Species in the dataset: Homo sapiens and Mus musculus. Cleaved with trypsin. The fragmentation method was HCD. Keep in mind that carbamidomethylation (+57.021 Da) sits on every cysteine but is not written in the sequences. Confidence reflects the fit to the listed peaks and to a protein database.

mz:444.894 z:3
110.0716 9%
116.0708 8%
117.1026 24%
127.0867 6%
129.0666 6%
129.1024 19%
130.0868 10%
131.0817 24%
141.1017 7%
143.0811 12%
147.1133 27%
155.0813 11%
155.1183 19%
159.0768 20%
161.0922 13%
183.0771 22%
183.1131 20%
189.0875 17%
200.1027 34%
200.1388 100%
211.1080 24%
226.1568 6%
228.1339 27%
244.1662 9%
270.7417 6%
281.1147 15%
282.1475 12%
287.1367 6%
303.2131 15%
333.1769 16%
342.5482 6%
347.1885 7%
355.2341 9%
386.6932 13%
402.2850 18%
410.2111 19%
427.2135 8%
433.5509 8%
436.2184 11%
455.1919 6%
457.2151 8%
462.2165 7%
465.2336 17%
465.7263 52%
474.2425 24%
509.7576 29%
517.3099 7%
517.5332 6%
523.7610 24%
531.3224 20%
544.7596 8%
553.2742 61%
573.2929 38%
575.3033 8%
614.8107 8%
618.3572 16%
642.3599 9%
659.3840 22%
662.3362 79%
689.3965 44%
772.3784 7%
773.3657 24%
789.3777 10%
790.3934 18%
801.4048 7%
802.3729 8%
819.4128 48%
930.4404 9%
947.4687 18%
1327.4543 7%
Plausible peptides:
  NLSAQCQEVRK: firm
Modified residues: only the fixed ones | Elemental formula: C53H93N19O19S | Backbone bonds with an ion: 9 of 10 | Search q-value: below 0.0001 | Observed mass: 1331.660 Da | Stretches of unproven order: N1-L2
Ion assignments:
ion	m/z
y1	147.1133
y2	303.2131
y3	402.2850
y4	531.3224
y5	659.3840
y6	819.4128
y6²⁺	410.2111
y7	947.4687
y7²⁺	474.2425
y8²⁺	509.7576
y9²⁺	553.2742
b2	228.1339
y1-H2O	129.1024
y1-NH3	130.0868
y5-NH3	642.3599
y6-H2O	801.4048
y7-NH3	930.4404
y7-H2O²⁺	465.2336
y7-NH3²⁺	465.7263
y9-NH3²⁺	544.7596
b2-NH3	211.1080
a2	200.1388
internal SA-CO	131.0817
internal SA	159.0768
internal AQ	200.1027
internal SAQ	287.1367